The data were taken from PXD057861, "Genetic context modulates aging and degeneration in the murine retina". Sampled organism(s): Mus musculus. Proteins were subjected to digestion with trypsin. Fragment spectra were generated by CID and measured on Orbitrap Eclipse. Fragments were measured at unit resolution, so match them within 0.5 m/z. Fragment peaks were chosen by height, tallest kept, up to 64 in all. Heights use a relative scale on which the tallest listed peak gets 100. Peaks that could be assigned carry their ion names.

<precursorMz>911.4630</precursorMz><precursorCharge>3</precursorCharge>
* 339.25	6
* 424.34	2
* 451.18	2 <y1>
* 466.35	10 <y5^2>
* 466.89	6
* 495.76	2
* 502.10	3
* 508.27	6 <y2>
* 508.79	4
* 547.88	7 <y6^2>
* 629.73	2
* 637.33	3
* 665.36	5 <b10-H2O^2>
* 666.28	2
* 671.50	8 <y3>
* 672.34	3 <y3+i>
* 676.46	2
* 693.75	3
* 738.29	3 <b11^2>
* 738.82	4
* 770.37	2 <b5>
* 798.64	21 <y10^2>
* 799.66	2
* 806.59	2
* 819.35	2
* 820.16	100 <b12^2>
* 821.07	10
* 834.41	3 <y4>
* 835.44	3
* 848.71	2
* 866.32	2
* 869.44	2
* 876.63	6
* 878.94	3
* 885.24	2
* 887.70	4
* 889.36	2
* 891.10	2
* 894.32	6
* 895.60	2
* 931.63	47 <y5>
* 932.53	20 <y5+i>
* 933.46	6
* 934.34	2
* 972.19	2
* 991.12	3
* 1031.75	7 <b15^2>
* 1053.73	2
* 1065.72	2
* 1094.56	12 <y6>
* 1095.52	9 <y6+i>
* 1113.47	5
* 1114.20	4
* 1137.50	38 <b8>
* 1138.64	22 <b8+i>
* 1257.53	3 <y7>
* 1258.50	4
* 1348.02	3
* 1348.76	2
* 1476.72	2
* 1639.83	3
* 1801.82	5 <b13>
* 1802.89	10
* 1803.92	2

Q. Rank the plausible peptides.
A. [+304.2071]-GMGGYYGFPLQYYPYYGK[+304.2071]
Confidence in the match: 99%
Alternative assignments: none

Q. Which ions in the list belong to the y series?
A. y1, y2, y3, y4, y5, y6, y7 and y10.

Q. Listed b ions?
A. b5, b8, b11, b12, b13 and b15.

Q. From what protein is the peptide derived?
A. Sodium/potassium-transporting ATPase subunit beta-1 (Atp1b1, P14094), residues 232 to 249.

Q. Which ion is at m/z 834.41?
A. The signal at m/z 834.41 corresponds to y4, namely the last 4 residues (YYGK), charge 1+.